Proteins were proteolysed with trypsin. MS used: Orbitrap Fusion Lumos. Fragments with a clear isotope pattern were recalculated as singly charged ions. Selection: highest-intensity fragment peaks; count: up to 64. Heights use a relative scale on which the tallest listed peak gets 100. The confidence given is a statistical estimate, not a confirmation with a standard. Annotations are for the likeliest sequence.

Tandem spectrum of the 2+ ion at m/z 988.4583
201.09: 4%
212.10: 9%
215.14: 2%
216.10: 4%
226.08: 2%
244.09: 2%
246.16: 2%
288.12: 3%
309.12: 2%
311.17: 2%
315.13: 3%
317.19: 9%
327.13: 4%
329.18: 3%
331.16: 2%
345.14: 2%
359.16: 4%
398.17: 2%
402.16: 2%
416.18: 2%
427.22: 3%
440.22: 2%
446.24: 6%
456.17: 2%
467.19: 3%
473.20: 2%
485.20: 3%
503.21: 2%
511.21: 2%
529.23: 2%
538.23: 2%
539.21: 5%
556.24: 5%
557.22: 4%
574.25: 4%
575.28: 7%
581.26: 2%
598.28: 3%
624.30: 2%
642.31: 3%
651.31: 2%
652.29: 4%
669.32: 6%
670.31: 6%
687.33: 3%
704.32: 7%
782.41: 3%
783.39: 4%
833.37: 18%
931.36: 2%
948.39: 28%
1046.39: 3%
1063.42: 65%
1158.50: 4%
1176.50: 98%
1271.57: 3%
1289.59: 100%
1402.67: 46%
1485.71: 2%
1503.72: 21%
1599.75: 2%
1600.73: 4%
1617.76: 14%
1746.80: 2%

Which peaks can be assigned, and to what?
201.09 int AE; 212.10 b3-H2O; 215.14 int TL; 216.10 int NT; 226.08 int EN-H2O; 244.09 int EN; 246.16 y2; 288.12 int SAE; 311.17 int NTL-H2O; 315.13 int AEN; 317.19 y3; 327.13 int ENT-H2O; 329.18 int NTL; 331.16 a4; 345.14 int ENT; 359.16 b4; 402.16 int SAEN; 416.18 int AENT; 446.24 y4; 456.17 b5-NH3; 473.20 b5; 556.24 b6-H2O; 557.22 b6-NH3; 574.25 b6; 575.28 y5; 669.32 b7-H2O; 670.31 b7-NH3; 687.33 b7; 704.32 y6; 782.41 b8-H2O; 783.39 b8-NH3; 833.37 y7; 931.36 y8-NH3; 948.39 y8; 1046.39 y9-NH3; 1063.42 y9; 1158.50 y10-H2O; 1176.50 y10; 1271.57 y11-H2O; 1289.59 y11; 1402.67 y12; 1485.71 y13-H2O; 1503.72 y13; 1599.75 y14-H2O; 1600.73 y14-NH3; 1617.76 y14; 1746.80 y15

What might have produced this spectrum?
ASAENTLLLDDEEEEAAR (confidence 99%)

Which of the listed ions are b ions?
b4, b5, b6 and b7.